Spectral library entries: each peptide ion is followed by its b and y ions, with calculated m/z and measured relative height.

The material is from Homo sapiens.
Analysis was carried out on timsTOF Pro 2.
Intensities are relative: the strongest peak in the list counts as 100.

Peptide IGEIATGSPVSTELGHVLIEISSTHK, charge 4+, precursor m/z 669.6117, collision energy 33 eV
413.239	25	b4
472.251	40	y4
484.277	25	b5
559.283	31	y5
632.356	46	y11²⁺
642.346	20	b7
672.367	35	y6
717.409	31	y13²⁺
729.378	10	b8
801.410	25	y7
832.454	100	y15²⁺
875.970	16	y16²⁺
914.494	24	y8
925.499	44	b10
925.505	34	y17²⁺
974.031	62	y18²⁺
1027.578	33	y9
1096.582	40	y21²⁺

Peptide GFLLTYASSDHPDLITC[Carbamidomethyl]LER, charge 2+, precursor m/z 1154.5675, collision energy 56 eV
318.181	67	b3
431.265	39	b4
577.276	100	y4
1116.572	71	y9
1289.616	46	b12

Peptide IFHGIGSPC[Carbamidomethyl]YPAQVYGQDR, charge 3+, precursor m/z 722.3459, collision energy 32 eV
517.257	91	y9²⁺
598.788	16	y10²⁺
625.346	55	b6
638.289	63	y5
712.378	12	b7
727.330	50	y12²⁺
737.358	19	y6
865.416	100	y7
938.446	82	b17²⁺
969.461	73	b9
1033.506	33	y9
1132.524	43	b10
1527.741	51	b14

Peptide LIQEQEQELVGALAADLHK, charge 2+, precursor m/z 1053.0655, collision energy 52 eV
355.234	40	b3
512.283	41	y4
583.320	44	y5
654.357	100	y6
741.378	45	b6
994.568	14	y10
998.479	22	b8
1107.652	40	y11
1236.695	28	y12
1493.796	38	y14

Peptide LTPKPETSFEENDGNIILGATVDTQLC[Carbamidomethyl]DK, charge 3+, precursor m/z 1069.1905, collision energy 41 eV
422.170	67	y3
830.378	34	b15²⁺
886.921	100	b16²⁺
943.463	80	b17²⁺
1103.021	63	y20²⁺
1207.562	77	y11

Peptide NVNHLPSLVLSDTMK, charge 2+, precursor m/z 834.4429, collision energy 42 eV
465.220	28	b4
578.305	100	b5
581.260	42	y5
675.357	23	b6
694.344	45	y6
762.389	45	b7
793.412	48	y7
875.473	51	b8
974.542	29	b9
1087.626	25	b10
1090.581	53	y10